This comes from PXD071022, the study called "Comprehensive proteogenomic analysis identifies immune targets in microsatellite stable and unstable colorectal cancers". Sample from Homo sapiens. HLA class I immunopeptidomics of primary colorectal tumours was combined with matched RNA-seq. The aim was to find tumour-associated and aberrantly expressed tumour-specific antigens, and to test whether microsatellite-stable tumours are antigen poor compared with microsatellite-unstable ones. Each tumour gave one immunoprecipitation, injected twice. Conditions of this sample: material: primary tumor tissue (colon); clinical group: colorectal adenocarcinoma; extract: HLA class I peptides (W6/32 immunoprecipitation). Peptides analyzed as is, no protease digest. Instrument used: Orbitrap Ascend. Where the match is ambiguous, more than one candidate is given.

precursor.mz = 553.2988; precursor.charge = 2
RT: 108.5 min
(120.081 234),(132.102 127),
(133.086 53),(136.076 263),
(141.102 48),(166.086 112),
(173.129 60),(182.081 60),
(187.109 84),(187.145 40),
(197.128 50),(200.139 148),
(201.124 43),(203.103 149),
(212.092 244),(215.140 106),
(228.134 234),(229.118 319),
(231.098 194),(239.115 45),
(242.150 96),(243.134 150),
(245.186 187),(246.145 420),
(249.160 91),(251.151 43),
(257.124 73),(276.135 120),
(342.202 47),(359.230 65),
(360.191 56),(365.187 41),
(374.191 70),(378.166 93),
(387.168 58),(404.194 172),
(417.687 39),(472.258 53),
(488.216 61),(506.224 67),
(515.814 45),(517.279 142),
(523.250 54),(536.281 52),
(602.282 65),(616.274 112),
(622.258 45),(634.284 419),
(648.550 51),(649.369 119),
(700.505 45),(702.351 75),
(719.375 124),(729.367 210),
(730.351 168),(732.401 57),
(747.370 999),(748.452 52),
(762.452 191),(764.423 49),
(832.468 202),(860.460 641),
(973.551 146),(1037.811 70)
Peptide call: TEFQQIINL [confident]
Monoisotopic mass: 1104.5815 Da | Precursor mass error: +1.4 ppm | Matched intensity: 56% | Protein match: LINE-1 type transposase domain-containing protein 1 (L1TD1, Q5T7N2) | Taxon: Homo sapiens | Observed mass: 1104.583 Da | Order taken from the database: T1-E2
Peak assignments: immonium F (120.081), y1 (132.102), a2 (203.103), y2-18 (228.134), y2-17 (229.118), b2 (231.098), internal-QI (242.150), y2 (246.145), internal-QQ (257.124), internal-FQ (276.135), y3-17 (342.202), y3 (359.230), b3 (378.166), internal-FQQ (404.194), b4-18 (488.216), b4 (506.224), internal-FQQI (517.279), b5-18 (616.274), b5 (634.284), a6 (719.375), b6 (747.370), b7 (860.460)